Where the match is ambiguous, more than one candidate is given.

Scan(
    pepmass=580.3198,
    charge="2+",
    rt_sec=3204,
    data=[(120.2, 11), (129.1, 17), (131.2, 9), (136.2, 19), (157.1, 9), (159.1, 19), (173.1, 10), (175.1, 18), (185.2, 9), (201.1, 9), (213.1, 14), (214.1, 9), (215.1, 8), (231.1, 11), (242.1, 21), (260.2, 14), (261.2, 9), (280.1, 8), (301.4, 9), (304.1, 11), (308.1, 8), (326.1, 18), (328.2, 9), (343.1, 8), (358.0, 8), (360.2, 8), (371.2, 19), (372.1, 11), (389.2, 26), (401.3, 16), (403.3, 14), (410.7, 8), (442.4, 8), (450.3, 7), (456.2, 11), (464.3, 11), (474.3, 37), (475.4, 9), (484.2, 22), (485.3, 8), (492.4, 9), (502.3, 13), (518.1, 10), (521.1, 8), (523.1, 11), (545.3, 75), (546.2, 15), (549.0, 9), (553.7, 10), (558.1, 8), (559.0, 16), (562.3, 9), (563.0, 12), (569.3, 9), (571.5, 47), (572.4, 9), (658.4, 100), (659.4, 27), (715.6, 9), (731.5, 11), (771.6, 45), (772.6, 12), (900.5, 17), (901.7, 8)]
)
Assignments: 175.1 -> y1 | 304.1 -> y2 | 403.3 -> y3 | 474.3 -> y4 | 545.3 -> y5 | 658.4 -> y6 | 771.6 -> y7 | 900.5 -> y8 | 159.1 -> b2 | 260.2 -> b3 | 389.2 -> b4 | 502.3 -> b5 | 157.1 -> y1-H2O | 242.1 -> b3-H2O | 371.2 -> b4-H2O | 484.2 -> b5-H2O | 131.2 -> a2 | 571.5 -> parent-H2O^2+ | 475.4 -> y4 iso1 | 485.3 -> b5-H2O iso1 | 546.2 -> y5 iso1 | 659.4 -> y6 iso1 | 772.6 -> y7 iso1 | 901.7 -> y8 iso1
Plausible peptides:
  TGTEILAAVER - 99%
Formula: C49H86N14O18 | Mass error: +0.5 ppm | Explained intensity: 59% | Bond coverage: 9 of 10 | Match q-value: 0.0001 | Source protein: Ribonuclease D (rnd, A0A2N9AQ72) | Position in protein: 272-282 | Organism: Methylorubrum extorquens | Observed mass: 1158.625 Da

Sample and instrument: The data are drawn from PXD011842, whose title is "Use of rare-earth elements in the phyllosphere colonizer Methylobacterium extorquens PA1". Organism(s): Methylorubrum extorquens PA1. Sample details: strain: PA1; material: bacterial cells; setting: in planta (Arabidopsis thaliana phyllosphere). The peptides result from digestion with trypsin. Instrument: Orbitrap Fusion; fragmentation: HCD. Low-resolution MS/MS; allow 0.5 m/z on fragment masses.